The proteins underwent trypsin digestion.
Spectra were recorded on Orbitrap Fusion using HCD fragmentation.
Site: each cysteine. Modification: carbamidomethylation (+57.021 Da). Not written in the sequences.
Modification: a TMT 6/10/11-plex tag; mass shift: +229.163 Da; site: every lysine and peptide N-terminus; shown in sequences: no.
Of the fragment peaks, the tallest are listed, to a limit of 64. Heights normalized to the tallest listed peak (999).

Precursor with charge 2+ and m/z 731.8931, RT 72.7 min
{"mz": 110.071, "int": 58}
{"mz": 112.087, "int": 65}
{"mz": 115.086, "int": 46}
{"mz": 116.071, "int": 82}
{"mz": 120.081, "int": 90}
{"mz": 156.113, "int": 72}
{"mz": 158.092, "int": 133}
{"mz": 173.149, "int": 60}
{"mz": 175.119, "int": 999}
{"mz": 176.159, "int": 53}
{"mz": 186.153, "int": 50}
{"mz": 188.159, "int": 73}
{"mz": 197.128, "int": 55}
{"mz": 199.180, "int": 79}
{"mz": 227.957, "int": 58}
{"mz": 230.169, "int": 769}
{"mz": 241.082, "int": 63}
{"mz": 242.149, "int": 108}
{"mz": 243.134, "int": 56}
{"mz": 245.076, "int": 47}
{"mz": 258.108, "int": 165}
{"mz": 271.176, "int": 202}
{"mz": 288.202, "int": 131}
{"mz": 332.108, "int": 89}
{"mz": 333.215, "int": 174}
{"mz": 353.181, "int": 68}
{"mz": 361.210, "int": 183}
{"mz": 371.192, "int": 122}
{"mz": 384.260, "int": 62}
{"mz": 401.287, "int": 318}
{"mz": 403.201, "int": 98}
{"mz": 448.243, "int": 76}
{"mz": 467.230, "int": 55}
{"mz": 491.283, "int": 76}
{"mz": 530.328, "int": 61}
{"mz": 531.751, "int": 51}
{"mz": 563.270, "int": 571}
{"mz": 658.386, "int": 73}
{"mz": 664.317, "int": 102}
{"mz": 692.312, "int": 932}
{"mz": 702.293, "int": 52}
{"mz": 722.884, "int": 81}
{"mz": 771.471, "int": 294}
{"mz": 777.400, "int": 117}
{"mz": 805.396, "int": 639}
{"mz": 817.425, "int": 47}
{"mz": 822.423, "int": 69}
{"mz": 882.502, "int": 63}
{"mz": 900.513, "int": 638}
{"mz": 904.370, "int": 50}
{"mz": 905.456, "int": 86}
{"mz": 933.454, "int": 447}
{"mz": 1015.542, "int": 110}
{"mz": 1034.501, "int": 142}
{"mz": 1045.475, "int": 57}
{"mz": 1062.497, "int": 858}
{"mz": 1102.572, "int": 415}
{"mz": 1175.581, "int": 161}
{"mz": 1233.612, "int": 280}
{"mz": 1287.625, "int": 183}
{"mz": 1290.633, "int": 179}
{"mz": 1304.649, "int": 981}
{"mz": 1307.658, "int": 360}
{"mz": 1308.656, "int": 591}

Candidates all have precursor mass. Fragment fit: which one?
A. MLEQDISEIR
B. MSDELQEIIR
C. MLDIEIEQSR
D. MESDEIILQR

Answer: B (MSDELQEIIR). Per candidate, the matched b and y ions number 5 for A, 17 for B, 3 for C and 5 for D.

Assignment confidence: 0.99
Assignments:
ion	m/z
imm(R-NH3)	112.087
y1-NH3	158.092
y1	175.119
cleaved tag	230.169
int LQ	242.149
int EL	243.134
int DE	245.076
int QE	258.108
y2-NH3	271.176
y2	288.202
int SDE	332.108
a1	333.215
int ELQ-H2O	353.181
b1	361.210
int ELQ	371.192
y3-NH3	384.260
y3	401.287
b2	448.243
y4	530.328
b3	563.270
y5	658.386
a4	664.317
b4	692.312
parent-H2O++	722.884
y6	771.471
a5	777.400
b5	805.396
y7-H2O	882.502
y7	900.513
a6	905.456
b6	933.454
y8	1015.542
a7	1034.501
b7-NH3	1045.475
b7	1062.497
y9	1102.572
b8	1175.581